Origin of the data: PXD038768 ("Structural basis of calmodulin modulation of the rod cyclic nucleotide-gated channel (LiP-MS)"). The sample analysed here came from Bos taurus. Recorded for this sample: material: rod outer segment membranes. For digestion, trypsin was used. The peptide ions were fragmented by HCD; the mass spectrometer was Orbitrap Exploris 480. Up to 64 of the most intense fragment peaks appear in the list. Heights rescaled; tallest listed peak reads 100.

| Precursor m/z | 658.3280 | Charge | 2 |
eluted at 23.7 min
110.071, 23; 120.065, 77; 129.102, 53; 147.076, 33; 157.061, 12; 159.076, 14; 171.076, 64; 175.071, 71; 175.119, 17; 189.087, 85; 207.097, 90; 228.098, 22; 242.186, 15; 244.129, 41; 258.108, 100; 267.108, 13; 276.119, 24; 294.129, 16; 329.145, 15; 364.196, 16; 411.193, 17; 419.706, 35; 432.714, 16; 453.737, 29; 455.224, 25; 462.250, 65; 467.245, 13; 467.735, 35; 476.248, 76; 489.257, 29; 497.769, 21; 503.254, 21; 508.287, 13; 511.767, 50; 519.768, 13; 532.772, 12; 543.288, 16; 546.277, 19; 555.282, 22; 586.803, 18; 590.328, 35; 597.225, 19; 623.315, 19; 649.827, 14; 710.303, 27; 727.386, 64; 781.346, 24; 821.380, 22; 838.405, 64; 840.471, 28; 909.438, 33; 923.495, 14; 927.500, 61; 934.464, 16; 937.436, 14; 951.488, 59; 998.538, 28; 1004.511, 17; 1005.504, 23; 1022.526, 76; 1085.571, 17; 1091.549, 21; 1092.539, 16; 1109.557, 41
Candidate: IKHEDTNLASST
Probability: 80%
Close rivals: LKHEDTNLASST [20%]
Leucine and isoleucine cannot be told apart here.
Peak identities under the best match:
  110.071 Imm-H
  120.065 y1
  147.076 internal SS-28
  157.061 internal SS-18
  159.076 internal AS
  175.071 internal SS
  189.087 y2-18
  207.097 y2
  242.186 b2
  267.108 internal HE
  276.119 y3-18
  294.129 y3
  411.193 b7-17^2
  419.706 b7^2
  467.245 b8-18^2
  467.735 b8-17^2
  476.248 b8^2
  503.254 b9-17^2
  508.287 b4
  511.767 b9^2
  546.277 b10-18^2
  555.282 b10^2
  623.315 b5
  821.380 b7-17
  838.405 b7
  923.495 a8
  934.464 b8-17
  951.488 b8
  1004.511 b9-18
  1005.504 b9-17
  1022.526 b9
  1091.549 b10-18
  1092.539 b10-17
  1109.557 b10